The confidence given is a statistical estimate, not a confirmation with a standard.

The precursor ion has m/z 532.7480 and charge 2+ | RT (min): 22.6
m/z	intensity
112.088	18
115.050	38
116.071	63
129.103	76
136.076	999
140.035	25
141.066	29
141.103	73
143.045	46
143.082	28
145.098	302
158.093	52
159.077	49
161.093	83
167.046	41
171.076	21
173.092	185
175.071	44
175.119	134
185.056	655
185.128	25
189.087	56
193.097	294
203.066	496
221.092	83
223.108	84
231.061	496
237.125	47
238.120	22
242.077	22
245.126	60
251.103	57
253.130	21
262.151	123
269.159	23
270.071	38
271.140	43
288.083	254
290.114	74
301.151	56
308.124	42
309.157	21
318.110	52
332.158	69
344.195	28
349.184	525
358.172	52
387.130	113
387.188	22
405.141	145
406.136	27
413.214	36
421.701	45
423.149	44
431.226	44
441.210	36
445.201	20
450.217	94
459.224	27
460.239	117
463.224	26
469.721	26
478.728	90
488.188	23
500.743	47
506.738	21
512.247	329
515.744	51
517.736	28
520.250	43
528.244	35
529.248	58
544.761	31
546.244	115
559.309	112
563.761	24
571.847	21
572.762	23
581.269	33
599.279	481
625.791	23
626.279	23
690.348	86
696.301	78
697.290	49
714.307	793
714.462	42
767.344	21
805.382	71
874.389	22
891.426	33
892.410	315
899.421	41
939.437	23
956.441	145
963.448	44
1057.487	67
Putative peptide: TASDMVSTSR[Label:13C(6)15N(4)]
How sure: 90%
Chemical formula: C34[13C]6H71N9[15N]4O18S; Mass error: -2.7 ppm; Backbone bonds with an ion: 7 of 9; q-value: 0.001; Source protein: 26S proteasome non-ATPase regulatory subunit 12 (PSMD12, O00232); Position in protein: 56-65; Neutral mass: 1063.481 Da; Order not shown by the fragments: S7-S9
Peak labels:
- 892.410: y8
- 145.098: a2
- 173.092: b2
- 460.239: y4
- 559.309: y5
- 690.348: y6
- 805.382: y7
- 963.448: y9
- 185.128: y1
- 488.188: b5-18
- 874.389: y8-18

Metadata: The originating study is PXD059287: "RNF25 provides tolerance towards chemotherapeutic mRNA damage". The biological material was derived from Homo sapiens. Protein cleavage by trypsin. The instrument in this experiment was Q Exactive Plus; ions were fragmented by HCD.